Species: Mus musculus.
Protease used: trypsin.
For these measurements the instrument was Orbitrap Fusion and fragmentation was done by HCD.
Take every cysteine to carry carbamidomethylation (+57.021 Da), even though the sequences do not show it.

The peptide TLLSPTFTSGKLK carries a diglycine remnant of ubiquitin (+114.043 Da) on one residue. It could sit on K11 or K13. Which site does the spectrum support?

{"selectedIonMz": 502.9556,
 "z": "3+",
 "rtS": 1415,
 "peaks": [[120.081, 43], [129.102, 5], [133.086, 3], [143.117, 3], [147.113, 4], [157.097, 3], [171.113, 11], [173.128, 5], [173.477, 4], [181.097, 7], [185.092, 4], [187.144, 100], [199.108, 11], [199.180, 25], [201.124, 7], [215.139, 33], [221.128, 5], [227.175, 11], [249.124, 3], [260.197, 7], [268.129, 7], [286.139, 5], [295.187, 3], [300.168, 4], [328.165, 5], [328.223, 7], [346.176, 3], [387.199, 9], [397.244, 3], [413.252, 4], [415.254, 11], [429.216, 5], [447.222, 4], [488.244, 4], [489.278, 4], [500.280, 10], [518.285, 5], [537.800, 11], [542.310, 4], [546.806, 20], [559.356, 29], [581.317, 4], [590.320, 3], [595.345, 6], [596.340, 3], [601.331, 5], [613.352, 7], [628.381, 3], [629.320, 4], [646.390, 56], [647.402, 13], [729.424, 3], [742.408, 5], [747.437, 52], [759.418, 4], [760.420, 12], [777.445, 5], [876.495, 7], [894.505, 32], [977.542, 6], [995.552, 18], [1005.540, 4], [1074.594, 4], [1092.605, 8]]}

When tested against y1 at 147.113 and y2 at 260.197, the placement at K11 holds and the placement at K13 does not. It sits on K11: TLLSPTFTSGK[GG]LK.

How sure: confident
Annotation:
- imm F, 120.08
- y1-18, 129.10
- y1, 147.11
- int(SP-28), 157.10
- int(PT-28), 171.11
- int(LS-28), 173.13
- int(PT-18), 181.10
- int(SP), 185.09
- a2, 187.14
- int(PT), 199.11
- int(LL-28), 199.18
- int(LS), 201.12
- b2, 215.14
- int(TF-28), 221.13
- int(LL), 227.18
- int(TF), 249.12
- y2, 260.20
- int(SPT-18), 268.13
- int(SPT), 286.14
- int(GK[GG]), 300.17
- int(PTF-18), 328.17
- b3, 328.22
- int(PTF), 346.18
- int(SGK[GG]), 387.20
- b4-18, 397.24
- int(GK[GG]L), 413.25
- b4, 415.25
- int(PTFT), 447.22
- int(TSGK[GG]), 488.24
- y8-18^2+, 489.28
- int(SGK[GG]L), 500.28
- y9-18^2+, 537.80
- y9^2+, 546.81
- y4, 559.36
- y10-18^2+, 581.32
- y10^2+, 590.32
- b6-18, 595.35
- b6, 613.35
- y5-18, 628.38
- y5, 646.39
- y6-18, 729.42
- b7-18, 742.41
- y6, 747.44
- b7, 760.42
- y7-18, 876.50
- y7, 894.51
- y8-18, 977.54
- y8, 995.55
- y9-18, 1074.59
- y9, 1092.61